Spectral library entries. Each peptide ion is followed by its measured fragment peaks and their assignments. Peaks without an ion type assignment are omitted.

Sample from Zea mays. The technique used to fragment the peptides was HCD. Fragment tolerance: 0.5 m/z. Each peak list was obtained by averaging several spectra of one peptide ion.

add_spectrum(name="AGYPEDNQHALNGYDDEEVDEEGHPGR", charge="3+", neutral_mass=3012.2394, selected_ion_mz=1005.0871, peaks={
    129.13: (8.23, "b(2)"),
    136.09: (100.00, "imm(Y)"),
    175.14: (15.70, "y(1)"),
    312.20: (9.23, "y(3)-NH3"),
    329.22: (50.98, "y(3)"),
    466.25: (12.25, "y(4)"),
    498.45: (8.19, "y(9)^2"),
    523.35: (19.70, "y(5)"),
    652.42: (19.81, "y(6)"),
    655.90: (8.67, "b(12)^2"),
    781.37: (21.68, "y(7)"),
    782.47: (12.42, "y(7) M+1"),
    896.44: (30.44, "y(8)"),
    897.58: (11.61, "y(8) M+1"),
    908.40: (9.66, "y(24)^3"),
    995.51: (14.25, "y(9)"),
    996.54: (8.28, "y(9) M+1"),
    1070.29: (11.30, "y(19)^2"),
    1124.60: (12.05, "y(10)"),
    1125.67: (7.98, "y(10) M+1"),
    1253.70: (9.95, "y(11)"),
    1361.93: (17.59, "y(24)^2")
})
Posterior probability: 0.99

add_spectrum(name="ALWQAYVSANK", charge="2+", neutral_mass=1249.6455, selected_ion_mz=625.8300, peaks={
    147.21: (13.44, "y(1)"),
    157.15: (30.62, "a(2)"),
    159.09: (100.00, "imm(W)"),
    185.20: (24.33, "b(2)"),
    244.18: (11.26, "y(2)-NH3"),
    261.21: (22.64, "y(2)"),
    315.19: (29.03, "y(3)-NH3"),
    332.32: (15.55, "y(3)"),
    371.35: (8.32, "b(3)"),
    419.29: (40.94, "y(4)"),
    518.33: (15.32, "y(5)"),
    681.56: (29.96, "y(6)"),
    682.49: (10.00, "y(6) M+1"),
    752.52: (67.24, "y(7)"),
    753.43: (29.10, "y(7) M+1"),
    880.56: (32.81, "y(8)"),
    1066.61: (18.98, "y(9)")
})
Posterior probability: 0.99